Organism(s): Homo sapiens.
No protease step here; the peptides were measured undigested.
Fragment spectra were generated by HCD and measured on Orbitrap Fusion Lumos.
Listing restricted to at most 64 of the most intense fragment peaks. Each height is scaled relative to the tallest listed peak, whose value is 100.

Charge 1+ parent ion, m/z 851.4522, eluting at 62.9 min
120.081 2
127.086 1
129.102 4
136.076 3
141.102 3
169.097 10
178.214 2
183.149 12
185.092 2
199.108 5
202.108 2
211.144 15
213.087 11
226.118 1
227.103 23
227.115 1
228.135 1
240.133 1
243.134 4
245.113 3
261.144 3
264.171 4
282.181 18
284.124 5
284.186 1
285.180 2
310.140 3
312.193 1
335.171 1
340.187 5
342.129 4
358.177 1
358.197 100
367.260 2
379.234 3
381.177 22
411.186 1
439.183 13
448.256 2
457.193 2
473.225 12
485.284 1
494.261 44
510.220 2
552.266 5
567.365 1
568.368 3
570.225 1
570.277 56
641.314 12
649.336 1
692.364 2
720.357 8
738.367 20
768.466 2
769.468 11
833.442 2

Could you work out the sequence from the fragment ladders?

Since the precursor at m/z 851.4522 has charge 1+, its neutral mass is 850.445 Da.

y ions, from the C-terminus, starting at water plus a proton (19.018):
y2 261.144: +242.126 = possibly E + L/I, or K + N
y3 358.197: +97.053 = P
y4 473.225: +115.028 = D
y5 570.277: +97.052 = P
y6 641.314: +71.037 = A
y7 738.367: +97.053 = P
How far from the last y ion to MH+? 113.09 = L/I

b ions, from the N-terminus, starting at a proton (1.007):
b2 211.144: +210.137 = possibly L/I + P
b3 282.181: +71.037 = A
b4 379.234: +97.053 = P
b5 494.261: +115.027 = D
b7 720.357: +226.096 = possibly E + P
The whole peptide (MH+ - H2O) lies 113.08 above the last b ion, matching L/I

Given the precursor mass, the b ion at 720.357 and the y ion at 261.144 break bonds that are 129.04 apart: E

Peptide: LPAPDPEL | calculated mass: 850.444 Da. The masses do not tell L from I, so that choice is not read from the ladders.

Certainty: 99%
Interpreted peaks:
| m/z | ion |
|---|---|
| 261.14 | y2 |
| 358.20 | y3 |
| 473.23 | y4 |
| 570.28 | y5 |
| 641.31 | y6 |
| 738.37 | y7 |
| 211.14 | b2 |
| 282.18 | b3 |
| 379.23 | b4 |
| 494.26 | b5 |
| 720.36 | b7 |
| 243.13 | y2-18 |
| 340.19 | y3-18 |
| 552.27 | y5-18 |
| 183.15 | a2 |
| 692.36 | a7 |
| 833.44 | precursor-18 |
| 141.10 | internal PA-28 |
| 169.10 | internal PA |
| 185.09 | internal PD-28 |
| 199.11 | internal PE-28 |
| 213.09 | internal PD |
| 227.10 | internal PE |
| 284.12 | internal APD |
| 310.14 | internal PDP |
| 342.13 | internal DPE |
| 381.18 | internal PAPD |
| 439.18 | internal PDPE |